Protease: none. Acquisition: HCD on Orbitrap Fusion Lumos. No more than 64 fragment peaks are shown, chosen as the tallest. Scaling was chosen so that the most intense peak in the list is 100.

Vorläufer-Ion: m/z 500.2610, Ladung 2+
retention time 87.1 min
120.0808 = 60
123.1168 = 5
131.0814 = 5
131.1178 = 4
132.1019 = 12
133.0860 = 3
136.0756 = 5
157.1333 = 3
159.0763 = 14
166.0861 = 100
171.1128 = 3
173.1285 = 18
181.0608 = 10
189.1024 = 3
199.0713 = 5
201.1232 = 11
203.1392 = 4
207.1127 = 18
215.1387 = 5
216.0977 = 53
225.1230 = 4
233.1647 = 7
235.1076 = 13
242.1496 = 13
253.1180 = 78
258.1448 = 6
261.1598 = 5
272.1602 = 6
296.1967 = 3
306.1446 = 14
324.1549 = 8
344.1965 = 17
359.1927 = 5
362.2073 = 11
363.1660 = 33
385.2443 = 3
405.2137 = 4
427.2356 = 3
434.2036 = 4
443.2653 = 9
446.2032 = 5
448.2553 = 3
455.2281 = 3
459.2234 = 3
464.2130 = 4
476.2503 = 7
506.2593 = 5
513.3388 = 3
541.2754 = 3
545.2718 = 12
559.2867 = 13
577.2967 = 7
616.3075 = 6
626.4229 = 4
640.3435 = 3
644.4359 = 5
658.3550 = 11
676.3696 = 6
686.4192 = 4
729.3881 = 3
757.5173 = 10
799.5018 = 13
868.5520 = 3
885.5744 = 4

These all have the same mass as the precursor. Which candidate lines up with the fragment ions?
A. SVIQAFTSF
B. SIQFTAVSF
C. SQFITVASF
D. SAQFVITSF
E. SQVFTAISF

It's C: SQFITVASF.

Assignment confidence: confident, 99%
Matched peaks: [(120.08, "F immonium"), (131.08, "internal-AS-CO"), (159.08, "internal-AS"), (166.09, "y1"), (171.11, "internal-VA"), (173.13, "internal-TV-CO"), (199.07, "b2-NH3"), (201.12, "internal-TV"), (215.14, "internal-IT"), (216.10, "b2"), (233.16, "internal-FI-CO"), (235.11, "y2-H2O"), (253.12, "y2"), (258.14, "internal-VAS"), (261.16, "internal-FI"), (272.16, "internal-TVA"), (306.14, "y3-H2O"), (324.15, "y3"), (344.20, "internal-FIT-H2O"), (359.19, "internal-TVAS"), (362.21, "internal-FIT"), (363.17, "b3"), (385.24, "internal-ITVA"), (405.21, "y4-H2O"), (448.26, "a4"), (459.22, "b4-NH3"), (476.25, "b4"), (506.26, "y5-H2O"), (559.29, "b5-H2O"), (577.30, "b5"), (658.36, "b6-H2O"), (676.37, "b6"), (729.39, "b7-H2O")]